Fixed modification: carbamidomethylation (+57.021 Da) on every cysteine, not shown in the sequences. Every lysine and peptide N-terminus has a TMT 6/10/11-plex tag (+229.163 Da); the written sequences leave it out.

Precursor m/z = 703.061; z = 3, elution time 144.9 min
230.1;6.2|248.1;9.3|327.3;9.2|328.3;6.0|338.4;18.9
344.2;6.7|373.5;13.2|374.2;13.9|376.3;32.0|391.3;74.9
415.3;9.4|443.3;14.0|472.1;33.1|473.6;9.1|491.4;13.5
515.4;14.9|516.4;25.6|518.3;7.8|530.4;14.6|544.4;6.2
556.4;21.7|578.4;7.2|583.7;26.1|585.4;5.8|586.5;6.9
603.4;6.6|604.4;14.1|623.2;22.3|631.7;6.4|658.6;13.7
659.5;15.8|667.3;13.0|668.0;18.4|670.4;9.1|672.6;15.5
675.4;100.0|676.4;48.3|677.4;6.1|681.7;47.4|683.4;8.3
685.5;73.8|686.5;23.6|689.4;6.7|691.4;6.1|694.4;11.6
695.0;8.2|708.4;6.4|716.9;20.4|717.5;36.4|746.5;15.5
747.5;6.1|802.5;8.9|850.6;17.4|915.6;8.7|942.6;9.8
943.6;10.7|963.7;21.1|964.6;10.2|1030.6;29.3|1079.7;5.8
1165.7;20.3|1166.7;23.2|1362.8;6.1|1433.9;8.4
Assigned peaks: 376.3 (y1 +K), 491.4 (y2 +D), 578.4 (y3 +S), 675.4 (y4 +P), 338.4 (y4++), 746.5 (y5 +A), 942.6 (y7 +PV), 472.1 (y7++), 515.4 (y8++ +S), 963.7 (b7), 1165.7 (b9 +DS), 583.7 (b9++), 681.7 (b11++ +PV), 672.6 (b11-H2O++), 716.9 (b12++ or y12++), 747.5 (y5 isotope), 964.6 (b7 isotope)
Best match: LSVFSTVDSPVAPSDK (prob. 0.99)
Elemental formula: C89[13C]8H157N19[15N]2O30
Matched intensity: 36%
Bond coverage: 8 of 15
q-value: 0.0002
Protein: Presequence protease, mitochondrial (Pitrm1, Q8K411)
Species: Mus musculus
Precursor neutral mass: 2106.161 Da

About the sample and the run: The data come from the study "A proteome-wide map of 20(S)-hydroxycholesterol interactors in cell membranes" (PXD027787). Material from Mus musculus was analysed. The sample: strain: NIH3T3; material: cell lysate; extract: biotinylated 20(S)-hydroxycholesterol probe pulldown; method: TMT6plex labelling, real-time search. Proteolysis was carried out with trypsin. Fragmentation used: CID. The fragment scans are low resolution (about ±0.5 m/z).